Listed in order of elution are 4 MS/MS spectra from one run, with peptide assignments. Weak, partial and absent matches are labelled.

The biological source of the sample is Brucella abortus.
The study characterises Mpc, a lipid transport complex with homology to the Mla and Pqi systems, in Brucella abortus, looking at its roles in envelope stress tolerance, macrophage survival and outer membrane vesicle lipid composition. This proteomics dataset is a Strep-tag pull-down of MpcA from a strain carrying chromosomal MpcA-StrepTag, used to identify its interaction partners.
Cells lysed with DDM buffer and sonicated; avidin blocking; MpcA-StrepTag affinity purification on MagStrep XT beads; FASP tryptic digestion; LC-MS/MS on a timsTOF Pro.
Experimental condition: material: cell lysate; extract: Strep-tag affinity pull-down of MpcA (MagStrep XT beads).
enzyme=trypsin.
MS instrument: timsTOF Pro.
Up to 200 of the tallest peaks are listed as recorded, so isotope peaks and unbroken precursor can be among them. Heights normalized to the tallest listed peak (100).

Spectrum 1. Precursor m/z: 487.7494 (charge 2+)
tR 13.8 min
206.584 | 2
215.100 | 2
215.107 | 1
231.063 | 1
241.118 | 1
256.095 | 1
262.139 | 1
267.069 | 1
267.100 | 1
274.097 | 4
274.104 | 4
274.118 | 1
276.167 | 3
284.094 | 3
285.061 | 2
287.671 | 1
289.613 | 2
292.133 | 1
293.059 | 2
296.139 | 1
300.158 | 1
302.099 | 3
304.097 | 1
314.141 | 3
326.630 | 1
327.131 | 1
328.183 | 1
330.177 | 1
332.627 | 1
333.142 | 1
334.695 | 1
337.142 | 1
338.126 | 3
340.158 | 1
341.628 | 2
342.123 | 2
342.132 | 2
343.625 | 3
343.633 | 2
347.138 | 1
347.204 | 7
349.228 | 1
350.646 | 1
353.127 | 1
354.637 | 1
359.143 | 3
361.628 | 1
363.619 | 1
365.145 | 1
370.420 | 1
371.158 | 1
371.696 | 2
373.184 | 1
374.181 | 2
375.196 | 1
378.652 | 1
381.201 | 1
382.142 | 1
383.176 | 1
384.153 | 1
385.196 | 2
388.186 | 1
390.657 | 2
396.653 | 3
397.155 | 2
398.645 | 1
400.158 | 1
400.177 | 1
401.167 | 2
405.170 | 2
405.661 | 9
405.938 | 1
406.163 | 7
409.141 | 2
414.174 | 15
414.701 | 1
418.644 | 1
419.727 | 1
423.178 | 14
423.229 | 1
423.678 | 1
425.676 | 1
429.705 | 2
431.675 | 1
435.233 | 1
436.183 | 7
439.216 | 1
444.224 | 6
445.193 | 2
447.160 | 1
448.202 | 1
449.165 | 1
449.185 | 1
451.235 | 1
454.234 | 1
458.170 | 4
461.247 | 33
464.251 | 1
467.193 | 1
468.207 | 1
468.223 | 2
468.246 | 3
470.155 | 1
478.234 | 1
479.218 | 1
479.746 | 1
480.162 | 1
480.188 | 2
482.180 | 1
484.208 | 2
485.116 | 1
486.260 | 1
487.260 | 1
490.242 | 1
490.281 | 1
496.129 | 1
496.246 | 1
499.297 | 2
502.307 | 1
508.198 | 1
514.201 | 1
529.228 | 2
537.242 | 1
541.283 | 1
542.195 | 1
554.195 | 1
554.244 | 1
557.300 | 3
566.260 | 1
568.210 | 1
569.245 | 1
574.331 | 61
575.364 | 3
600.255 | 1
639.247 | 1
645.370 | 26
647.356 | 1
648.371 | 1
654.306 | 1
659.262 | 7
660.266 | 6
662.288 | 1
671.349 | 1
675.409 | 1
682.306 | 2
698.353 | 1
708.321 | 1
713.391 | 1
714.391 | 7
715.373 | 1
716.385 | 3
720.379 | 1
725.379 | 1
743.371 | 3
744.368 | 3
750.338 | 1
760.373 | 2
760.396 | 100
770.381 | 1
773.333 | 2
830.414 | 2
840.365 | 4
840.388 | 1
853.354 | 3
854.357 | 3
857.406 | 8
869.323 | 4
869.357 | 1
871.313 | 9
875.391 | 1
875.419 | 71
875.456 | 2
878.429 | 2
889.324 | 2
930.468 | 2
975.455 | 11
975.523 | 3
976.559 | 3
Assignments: 276.167: y(2), 347.204: y(3), 461.247: y(4), 574.331: y(5), 287.671: y(5) 2+, 645.370: y(6), 760.396: y(7), 875.419: y(8), 215.100: b(2), 401.167: b(4), 330.177: y(3)-NH3, 444.224: y(4)-NH3, 557.300: y(5)-NH3, 743.371: y(7)-NH3, 371.696: y(7)-H2O 2+, 857.406: y(8)-H2O, 429.705: y(8)-NH3 2+, 496.246: b(5)-H2O, 682.306: b(7)-NH3, 231.063: int DD, 300.158: int DAL, 302.099: int DDA, 744.368: y(7)-NH3 M+1
Call: VDDALNATR (99%)
Intensity explained: 53%; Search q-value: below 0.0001

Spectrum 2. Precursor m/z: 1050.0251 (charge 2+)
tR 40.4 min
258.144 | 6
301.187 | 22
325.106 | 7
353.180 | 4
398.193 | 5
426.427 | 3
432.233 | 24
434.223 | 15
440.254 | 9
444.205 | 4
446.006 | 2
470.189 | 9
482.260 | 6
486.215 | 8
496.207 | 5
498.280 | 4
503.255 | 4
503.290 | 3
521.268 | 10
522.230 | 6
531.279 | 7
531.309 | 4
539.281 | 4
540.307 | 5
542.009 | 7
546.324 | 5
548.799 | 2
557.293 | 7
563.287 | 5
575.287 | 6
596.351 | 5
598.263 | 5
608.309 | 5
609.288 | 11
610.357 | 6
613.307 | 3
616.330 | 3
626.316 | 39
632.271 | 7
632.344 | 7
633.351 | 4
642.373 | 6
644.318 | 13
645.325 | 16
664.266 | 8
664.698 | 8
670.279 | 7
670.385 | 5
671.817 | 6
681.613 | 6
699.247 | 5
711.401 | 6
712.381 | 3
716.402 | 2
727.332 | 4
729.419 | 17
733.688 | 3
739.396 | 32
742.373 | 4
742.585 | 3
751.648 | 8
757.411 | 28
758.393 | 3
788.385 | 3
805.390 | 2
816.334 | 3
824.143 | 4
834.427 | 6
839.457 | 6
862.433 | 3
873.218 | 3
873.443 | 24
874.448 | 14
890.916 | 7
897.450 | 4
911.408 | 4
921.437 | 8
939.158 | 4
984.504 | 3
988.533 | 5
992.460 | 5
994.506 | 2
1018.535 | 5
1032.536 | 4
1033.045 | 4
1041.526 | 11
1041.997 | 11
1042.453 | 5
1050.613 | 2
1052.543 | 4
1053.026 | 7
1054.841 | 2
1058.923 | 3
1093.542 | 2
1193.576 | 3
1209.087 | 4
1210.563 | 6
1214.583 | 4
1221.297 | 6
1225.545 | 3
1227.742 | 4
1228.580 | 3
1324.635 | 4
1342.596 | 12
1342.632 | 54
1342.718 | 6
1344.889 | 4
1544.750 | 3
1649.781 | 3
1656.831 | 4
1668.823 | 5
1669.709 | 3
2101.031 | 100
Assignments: 301.187: y(3), 432.233: y(4), 632.344: y(6), 873.443: y(9), 1342.632: y(13), 671.817: y(13) 2+, 921.437: y(18) 2+, 258.144: b(3), 444.205: b(5), 557.293: b(6), 644.318: b(7), 757.411: b(8), 758.393: y(8)-H2O, 1324.635: y(13)-H2O, 539.281: b(6)-H2O, 626.316: b(7)-H2O, 739.396: b(8)-H2O, 1649.781: b(17)-H2O, 616.330: a(7), 1041.526: precursor-NH3 2+, 470.189: int PENE, 633.351: y(6) M+1, 874.448: y(9) M+1
Call: SGLGELSLPENEPGSSIMPGK (90%)
Intensity explained: 37%; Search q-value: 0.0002

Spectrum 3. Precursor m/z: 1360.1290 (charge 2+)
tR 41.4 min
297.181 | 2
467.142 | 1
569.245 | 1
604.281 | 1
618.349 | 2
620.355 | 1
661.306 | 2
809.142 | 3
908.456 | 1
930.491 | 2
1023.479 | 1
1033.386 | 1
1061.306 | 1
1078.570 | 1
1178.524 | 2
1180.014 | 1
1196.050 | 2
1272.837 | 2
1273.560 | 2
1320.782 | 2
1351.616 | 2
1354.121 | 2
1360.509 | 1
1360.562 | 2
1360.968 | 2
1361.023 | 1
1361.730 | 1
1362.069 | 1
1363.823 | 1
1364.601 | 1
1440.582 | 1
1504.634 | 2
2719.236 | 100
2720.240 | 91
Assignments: 618.349: y(5), 604.281: b(6), 661.306: b(7), 1178.524: b(12), 1180.014: y(21)-H2O 2+, 1351.616: precursor-NH3 2+, 2719.236: precursor, 2720.240: precursor M+1
Call: ATIGNM[Oxidation]GPEYGATC[Carbamidomethyl]GFFPVDQETLK (60%)

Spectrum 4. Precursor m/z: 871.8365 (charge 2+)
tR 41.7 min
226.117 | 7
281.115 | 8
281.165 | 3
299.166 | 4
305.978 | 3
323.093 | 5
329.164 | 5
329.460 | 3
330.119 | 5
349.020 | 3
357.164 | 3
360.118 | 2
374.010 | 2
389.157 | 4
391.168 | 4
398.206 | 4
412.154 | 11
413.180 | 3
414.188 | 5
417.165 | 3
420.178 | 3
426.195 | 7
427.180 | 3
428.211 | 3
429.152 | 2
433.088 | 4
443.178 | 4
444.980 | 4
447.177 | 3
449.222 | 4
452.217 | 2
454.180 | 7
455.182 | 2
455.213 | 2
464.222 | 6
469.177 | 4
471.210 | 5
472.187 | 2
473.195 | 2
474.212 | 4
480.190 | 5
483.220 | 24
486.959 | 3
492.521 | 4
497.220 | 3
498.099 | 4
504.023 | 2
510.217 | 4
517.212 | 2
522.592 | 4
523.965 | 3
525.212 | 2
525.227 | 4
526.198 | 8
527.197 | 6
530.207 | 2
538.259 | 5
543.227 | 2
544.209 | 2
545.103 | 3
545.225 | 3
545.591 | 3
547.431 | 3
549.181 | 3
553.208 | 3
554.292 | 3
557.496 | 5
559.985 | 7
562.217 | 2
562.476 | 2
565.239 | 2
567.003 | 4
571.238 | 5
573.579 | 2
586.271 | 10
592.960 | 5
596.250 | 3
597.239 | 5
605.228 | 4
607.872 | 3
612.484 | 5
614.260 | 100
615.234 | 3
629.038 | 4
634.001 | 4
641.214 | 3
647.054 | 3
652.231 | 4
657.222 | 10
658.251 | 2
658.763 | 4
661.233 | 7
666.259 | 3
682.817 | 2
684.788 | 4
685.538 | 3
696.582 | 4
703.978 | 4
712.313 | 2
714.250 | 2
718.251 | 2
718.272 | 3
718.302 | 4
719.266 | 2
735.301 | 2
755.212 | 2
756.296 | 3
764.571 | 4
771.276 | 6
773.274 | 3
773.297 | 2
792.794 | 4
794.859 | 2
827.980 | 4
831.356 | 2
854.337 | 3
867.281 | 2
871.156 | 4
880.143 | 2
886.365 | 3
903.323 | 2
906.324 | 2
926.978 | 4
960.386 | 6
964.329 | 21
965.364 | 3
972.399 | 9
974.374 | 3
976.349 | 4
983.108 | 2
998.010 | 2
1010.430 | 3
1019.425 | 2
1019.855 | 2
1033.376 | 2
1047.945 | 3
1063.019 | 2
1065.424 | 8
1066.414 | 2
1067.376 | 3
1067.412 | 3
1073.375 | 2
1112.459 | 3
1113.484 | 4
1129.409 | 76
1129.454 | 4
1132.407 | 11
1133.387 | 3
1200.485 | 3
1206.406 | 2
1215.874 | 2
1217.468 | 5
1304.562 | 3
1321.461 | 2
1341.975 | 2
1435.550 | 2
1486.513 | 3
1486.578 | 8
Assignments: 281.115: y(2), 412.154: y(3), 469.177: y(4), 526.198: y(5), 714.250: y(7), 771.276: y(8), 1129.409: y(12), 426.195: b(5), 483.220: b(6), 614.260: b(7), 972.399: b(11), 1217.468: b(14), 596.250: b(7)-H2O, 398.206: a(5), 226.117: int PAG
Call: DAAPAGMPGGM[Oxidation]GGMGGMDF (90%)
Intensity explained: 35%; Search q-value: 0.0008